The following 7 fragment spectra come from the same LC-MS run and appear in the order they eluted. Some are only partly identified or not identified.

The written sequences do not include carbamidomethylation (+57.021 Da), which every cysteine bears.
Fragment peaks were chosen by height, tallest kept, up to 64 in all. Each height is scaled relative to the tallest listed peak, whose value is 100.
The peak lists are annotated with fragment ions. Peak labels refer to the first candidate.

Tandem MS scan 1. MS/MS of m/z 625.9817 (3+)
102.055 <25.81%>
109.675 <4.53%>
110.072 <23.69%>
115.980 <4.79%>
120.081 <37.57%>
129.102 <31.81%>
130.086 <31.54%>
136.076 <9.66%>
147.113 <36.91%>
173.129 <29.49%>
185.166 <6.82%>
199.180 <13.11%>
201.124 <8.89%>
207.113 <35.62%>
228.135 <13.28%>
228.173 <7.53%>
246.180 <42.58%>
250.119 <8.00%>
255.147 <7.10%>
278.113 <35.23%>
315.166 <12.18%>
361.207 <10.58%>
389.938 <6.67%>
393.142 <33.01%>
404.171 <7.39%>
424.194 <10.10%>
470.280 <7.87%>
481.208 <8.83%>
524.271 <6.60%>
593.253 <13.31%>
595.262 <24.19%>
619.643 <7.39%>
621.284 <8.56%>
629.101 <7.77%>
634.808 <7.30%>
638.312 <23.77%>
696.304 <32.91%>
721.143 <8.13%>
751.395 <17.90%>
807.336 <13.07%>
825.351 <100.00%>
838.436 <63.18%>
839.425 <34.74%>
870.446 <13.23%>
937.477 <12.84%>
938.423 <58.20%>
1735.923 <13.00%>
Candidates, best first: no reliable match

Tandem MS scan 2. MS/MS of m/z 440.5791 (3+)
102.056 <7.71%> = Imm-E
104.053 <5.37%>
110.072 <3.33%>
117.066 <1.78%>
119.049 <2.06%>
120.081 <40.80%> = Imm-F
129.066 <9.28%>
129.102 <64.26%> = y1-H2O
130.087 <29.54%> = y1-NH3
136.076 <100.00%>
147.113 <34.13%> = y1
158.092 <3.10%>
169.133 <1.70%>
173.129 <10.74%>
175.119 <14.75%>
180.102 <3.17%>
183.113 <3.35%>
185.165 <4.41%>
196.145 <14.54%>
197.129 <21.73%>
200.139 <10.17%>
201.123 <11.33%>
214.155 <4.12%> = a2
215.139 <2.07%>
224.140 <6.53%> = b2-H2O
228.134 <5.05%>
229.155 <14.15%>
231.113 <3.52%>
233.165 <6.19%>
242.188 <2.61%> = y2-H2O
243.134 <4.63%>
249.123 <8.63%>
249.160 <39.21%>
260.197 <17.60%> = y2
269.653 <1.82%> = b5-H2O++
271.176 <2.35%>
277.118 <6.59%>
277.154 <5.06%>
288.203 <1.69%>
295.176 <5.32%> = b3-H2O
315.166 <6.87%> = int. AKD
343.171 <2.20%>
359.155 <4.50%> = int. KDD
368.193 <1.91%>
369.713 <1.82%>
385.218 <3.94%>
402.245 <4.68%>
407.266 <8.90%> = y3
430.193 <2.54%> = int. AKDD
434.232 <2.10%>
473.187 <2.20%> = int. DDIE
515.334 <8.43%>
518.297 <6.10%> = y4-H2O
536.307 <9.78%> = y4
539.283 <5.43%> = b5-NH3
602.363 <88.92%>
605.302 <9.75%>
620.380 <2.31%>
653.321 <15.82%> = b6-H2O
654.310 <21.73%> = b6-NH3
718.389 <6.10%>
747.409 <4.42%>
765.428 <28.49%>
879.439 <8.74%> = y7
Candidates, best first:
  QIAKDDIEFLK [very high]
Theoretical neutral mass: 1318.7133 Da; Bonds covered: 5 of 10

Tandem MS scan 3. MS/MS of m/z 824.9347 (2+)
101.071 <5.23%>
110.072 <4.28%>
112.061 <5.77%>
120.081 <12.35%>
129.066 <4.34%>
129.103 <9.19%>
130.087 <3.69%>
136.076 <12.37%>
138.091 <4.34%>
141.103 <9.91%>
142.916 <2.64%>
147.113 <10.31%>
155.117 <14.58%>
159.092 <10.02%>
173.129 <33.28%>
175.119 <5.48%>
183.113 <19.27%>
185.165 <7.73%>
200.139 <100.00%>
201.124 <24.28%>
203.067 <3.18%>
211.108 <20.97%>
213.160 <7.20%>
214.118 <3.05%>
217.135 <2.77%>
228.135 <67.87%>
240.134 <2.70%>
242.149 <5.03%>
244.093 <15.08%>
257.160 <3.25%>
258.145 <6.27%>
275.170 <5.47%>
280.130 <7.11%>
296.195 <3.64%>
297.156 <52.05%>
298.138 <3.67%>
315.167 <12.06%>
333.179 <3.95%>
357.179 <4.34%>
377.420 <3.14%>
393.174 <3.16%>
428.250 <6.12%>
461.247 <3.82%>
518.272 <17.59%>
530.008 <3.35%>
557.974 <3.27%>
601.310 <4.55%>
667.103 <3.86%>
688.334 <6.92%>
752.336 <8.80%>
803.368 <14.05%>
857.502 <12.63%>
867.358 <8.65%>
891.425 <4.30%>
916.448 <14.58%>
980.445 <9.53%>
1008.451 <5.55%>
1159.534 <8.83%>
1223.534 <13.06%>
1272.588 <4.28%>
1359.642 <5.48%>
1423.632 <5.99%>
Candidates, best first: no peptide assigned
Some peaks fit a peptide that may have been co-isolated: NLSIDQLDSM[+15.9949]GWQK, 2+, precursor 825.89. Ions: 147.113 [y1] | 228.135 [b2] | 275.170 [y2] | 315.167 [b3] | 428.250 [b4] | 518.272 [y4] | 752.336 [y6] | 980.445 [y8] | 1223.534 [y10]

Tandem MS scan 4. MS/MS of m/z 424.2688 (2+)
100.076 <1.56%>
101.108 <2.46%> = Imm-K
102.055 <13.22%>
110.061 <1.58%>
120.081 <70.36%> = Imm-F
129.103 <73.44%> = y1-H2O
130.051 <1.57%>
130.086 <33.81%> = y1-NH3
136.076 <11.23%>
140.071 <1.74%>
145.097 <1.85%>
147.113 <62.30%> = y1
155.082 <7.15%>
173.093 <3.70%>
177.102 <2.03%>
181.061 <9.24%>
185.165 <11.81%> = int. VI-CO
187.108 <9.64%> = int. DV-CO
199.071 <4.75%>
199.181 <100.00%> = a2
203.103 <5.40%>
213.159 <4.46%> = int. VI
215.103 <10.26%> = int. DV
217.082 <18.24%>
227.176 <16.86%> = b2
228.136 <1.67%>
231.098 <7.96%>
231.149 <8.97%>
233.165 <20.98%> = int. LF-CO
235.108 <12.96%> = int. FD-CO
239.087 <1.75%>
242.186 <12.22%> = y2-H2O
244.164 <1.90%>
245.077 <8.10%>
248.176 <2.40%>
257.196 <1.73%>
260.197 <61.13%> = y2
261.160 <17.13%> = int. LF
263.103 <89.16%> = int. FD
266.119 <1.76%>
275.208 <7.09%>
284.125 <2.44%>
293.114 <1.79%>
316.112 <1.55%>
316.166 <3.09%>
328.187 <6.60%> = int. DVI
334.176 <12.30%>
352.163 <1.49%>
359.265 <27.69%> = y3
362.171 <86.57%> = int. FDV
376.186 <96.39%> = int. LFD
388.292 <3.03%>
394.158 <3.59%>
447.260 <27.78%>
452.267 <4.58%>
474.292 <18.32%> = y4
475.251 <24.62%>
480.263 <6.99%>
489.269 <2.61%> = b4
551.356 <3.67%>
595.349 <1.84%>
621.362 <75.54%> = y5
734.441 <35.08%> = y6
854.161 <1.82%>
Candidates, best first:
  ILFDVIK [high]
Theoretical neutral mass: 846.5215 Da; Bonds covered: 6 of 6

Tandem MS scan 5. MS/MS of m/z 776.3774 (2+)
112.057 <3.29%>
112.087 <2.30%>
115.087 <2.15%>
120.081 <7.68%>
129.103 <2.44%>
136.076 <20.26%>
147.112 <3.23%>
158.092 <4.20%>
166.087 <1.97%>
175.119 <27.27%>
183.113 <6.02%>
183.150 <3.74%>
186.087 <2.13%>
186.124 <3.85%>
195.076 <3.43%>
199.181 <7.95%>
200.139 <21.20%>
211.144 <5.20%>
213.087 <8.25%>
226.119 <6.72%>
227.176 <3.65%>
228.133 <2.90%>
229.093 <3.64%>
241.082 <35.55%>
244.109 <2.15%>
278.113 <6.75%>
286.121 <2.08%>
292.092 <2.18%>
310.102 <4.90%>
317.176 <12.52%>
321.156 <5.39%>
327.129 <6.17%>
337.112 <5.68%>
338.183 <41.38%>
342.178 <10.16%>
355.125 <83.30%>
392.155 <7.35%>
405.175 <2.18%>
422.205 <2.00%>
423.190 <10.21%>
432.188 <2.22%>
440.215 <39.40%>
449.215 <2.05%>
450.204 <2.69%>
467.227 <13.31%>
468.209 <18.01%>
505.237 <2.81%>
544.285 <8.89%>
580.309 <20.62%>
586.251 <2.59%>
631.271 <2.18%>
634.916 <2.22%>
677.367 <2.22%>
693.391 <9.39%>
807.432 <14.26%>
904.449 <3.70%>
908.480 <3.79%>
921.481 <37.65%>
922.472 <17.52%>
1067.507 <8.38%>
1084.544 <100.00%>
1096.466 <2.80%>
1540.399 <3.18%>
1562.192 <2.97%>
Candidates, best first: not identified

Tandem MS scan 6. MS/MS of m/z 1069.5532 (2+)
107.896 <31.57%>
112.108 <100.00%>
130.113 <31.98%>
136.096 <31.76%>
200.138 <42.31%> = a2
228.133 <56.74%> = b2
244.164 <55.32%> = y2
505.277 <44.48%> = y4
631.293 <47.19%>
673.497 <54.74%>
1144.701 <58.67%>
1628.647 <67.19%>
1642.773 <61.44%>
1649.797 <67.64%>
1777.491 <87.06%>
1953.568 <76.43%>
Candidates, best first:
  NLTNNLVSPLFGSFENFPK [very low]

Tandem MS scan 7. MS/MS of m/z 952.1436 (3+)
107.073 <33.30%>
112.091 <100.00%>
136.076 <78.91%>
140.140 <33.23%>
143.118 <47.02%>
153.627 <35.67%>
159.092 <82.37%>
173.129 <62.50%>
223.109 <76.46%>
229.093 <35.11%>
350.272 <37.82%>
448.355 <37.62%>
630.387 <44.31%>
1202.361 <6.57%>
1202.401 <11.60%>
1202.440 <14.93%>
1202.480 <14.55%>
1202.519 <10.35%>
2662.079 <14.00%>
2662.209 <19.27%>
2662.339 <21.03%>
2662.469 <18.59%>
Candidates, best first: no reliable match

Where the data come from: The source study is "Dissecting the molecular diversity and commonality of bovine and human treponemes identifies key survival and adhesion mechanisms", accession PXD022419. Conditions of this sample: organism: Treponema pedis; material: cell pellet. enzyme=trypsin. Measurements were performed with Q Exactive as the instrument.